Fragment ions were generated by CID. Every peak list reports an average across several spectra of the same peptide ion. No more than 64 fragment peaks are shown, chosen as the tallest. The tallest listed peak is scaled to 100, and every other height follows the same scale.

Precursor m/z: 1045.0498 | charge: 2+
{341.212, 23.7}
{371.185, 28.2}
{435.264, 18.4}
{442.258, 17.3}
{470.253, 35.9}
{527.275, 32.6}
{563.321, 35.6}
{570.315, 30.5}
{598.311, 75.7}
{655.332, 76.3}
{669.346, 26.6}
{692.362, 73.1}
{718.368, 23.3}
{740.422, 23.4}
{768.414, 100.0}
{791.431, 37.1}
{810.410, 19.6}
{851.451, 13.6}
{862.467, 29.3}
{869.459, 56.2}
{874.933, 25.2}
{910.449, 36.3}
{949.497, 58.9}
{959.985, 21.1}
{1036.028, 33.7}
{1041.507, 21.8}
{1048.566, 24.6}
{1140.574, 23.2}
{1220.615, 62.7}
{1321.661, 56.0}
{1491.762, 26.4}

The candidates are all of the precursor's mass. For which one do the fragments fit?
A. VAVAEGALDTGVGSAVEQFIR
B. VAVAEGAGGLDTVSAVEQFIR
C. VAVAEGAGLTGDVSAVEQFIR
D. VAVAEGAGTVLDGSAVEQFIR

C, that is, VAVAEGAGLTGDVSAVEQFIR. Matched b and y ions: 16 for A, 19 for B, 23 for C and 17 for D.

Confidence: 0.99
Annotation: 341.212 [b4], 371.185 [internal AVAE], 435.264 [y3], 442.258 [a5], 470.253 [b5], 527.275 [b6], 563.321 [y4], 570.315 [a7], 598.311 [b7], 655.332 [b8], 692.362 [y5], 740.422 [a9], 768.414 [b9], 791.431 [y6], 810.410 [y16^2], 851.451 [b10-H2O], 862.467 [y7], 869.459 [b10], 874.933 [y17^2], 910.449 [y18^2], 949.497 [y8], 959.985 [y19^2], 1036.028 [parent-H2O^2], 1041.507 [b12], 1048.566 [y9], 1140.574 [b13], 1220.615 [y11], 1321.661 [y12], 1491.762 [y14]